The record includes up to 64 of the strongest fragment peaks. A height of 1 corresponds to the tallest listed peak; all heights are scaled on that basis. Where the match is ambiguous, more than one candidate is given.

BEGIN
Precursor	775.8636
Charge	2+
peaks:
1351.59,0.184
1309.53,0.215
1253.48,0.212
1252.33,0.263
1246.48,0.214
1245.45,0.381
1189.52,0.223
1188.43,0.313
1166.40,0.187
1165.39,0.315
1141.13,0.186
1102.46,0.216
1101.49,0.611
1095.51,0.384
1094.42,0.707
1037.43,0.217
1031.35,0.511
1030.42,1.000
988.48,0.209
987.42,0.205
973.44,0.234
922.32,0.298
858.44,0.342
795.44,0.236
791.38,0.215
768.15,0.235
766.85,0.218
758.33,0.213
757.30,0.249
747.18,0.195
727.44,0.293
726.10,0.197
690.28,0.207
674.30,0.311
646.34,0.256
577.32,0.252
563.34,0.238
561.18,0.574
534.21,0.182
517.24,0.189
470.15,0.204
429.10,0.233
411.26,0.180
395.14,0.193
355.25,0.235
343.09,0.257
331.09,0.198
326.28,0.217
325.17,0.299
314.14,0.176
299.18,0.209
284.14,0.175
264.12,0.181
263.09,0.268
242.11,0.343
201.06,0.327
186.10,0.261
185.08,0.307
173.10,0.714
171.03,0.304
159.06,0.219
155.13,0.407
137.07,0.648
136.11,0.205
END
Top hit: AGLGSAGDMTLSM[+15.9949]TGR[+10.0083]
Confidence: 65%
Other candidates: AGLGSAGDM[+15.9949]TLSMTGR[+10.0083] (confidence 30%)
Protein: Coiled-coil domain-containing protein 9 (CCDC9, Q9Y3X0)
Protein positions: 244-259
Marked peaks, taking the likeliest candidate:
1094.42 → y10
1095.51 → y10 13C
242.11 → y2 or b3
1165.39 → y11
185.08 → y1
325.17 → y3-H2O
922.32 → y8
1252.33 → y12
343.09 → y3
577.32 → y5
429.10 → a6
766.85 → parent-H2O++
1037.43 → y9
1309.53 → y13 or b14
791.38 → y7
1253.48 → y12 13C
299.18 → b4
690.28 → y6
1166.40 → y11 13C

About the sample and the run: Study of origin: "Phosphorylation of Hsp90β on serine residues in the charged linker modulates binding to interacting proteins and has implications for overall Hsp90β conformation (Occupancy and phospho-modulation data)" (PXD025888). Sampled organism(s): Homo sapiens. Instrument | Orbitrap Fusion. The fragment scans are low resolution (about ±0.5 m/z).